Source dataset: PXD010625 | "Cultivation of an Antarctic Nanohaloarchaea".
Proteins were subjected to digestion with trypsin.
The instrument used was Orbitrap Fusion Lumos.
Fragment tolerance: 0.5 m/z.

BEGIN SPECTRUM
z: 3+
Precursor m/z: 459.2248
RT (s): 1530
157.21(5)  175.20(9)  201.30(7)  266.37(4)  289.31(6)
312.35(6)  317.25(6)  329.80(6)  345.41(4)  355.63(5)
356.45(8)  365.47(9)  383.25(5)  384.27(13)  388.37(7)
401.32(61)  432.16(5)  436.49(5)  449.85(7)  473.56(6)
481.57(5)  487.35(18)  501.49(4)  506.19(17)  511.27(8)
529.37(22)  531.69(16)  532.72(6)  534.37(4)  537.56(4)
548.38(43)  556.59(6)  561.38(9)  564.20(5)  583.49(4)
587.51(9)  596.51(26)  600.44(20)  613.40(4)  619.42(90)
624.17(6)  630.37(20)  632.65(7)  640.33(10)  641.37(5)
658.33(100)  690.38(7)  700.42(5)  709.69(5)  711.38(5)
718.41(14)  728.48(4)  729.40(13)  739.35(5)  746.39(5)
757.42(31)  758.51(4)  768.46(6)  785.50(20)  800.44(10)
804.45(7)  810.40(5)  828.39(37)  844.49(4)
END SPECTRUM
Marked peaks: b5+ 658.33, y5+ 619.42, y3+ 401.32, y4+ 548.38, b7+ 828.39, b6+ 757.42, b4+ 529.37, y6+ 718.41, b3-NH3+ or y3-NH3+ 384.27, b5-H2O+ 640.33, y1+ 175.20, b4-H2O+ 511.27, b5++ 329.80, y1-H2O+ 157.21, b6+ isotope 758.51
Match: ERDQEVAFPER
Certainty: 0.99
Formula: C58H90N18O21
Mass error: -0.2 ppm
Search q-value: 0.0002
Observed mass: 1374.653 Da
Order not shown by the fragments: E1-Q4, P9-E10